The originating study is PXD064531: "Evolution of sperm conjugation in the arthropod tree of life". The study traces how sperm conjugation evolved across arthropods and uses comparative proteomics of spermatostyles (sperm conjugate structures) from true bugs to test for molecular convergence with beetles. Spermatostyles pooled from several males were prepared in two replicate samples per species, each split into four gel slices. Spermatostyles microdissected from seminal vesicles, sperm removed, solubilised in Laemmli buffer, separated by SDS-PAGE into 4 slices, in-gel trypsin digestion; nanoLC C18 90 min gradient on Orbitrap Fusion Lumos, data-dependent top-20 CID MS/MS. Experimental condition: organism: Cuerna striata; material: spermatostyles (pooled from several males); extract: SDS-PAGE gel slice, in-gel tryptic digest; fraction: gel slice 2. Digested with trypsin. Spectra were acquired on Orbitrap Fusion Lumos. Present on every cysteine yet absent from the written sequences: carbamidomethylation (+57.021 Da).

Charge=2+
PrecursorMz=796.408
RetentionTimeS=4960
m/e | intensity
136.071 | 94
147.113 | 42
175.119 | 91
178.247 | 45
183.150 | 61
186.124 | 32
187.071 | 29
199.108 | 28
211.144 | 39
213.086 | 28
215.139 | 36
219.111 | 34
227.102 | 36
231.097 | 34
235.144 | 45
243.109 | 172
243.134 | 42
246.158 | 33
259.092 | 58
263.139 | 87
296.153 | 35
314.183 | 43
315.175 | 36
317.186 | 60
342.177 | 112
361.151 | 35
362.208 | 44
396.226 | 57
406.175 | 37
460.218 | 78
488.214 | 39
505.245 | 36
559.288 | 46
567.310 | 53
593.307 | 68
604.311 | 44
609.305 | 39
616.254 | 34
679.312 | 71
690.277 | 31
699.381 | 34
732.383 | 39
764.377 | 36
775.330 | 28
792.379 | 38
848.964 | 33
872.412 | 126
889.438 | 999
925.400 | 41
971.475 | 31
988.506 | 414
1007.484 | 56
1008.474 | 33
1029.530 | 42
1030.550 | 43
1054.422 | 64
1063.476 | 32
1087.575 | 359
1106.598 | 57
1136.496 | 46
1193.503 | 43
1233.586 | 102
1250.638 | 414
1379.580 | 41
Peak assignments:
- y1+ +R, 175.119
- y7+, 792.379
- y8+ +P, 889.438
- y9+ +V, 988.506
- y10+ +V, 1087.575
- y11+ +Y, 1250.638
- b3+ +GGQ, 243.109
- b4+ +V, 342.177
- b5+ +Y, 505.245
- b6+ +V, 604.311
- y8-NH3+, 872.412
- y9-NH3+, 971.475
- b5-NH3+, 488.214
- a4+, 314.183
- internal-PI-CO, 183.150
- internal-PI, 211.144
- internal-VY-CO, 235.144
- internal-VY, 263.139
- internal-VYV, 362.208
- internal-PIGGMC, 616.254
Candidate: GGQVYVVPIGGMCVR
Conf.: 0.99
Also possible: nothing close
Elemental formula: C69H114N20O19S2; Theoretical neutral mass: 1590.8011 Da; Matched intensity: 62%; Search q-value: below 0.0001; Source protein: Proteasome subunit beta (g.29147, A0A1B6EJL9); Precursor neutral mass: 1590.801 Da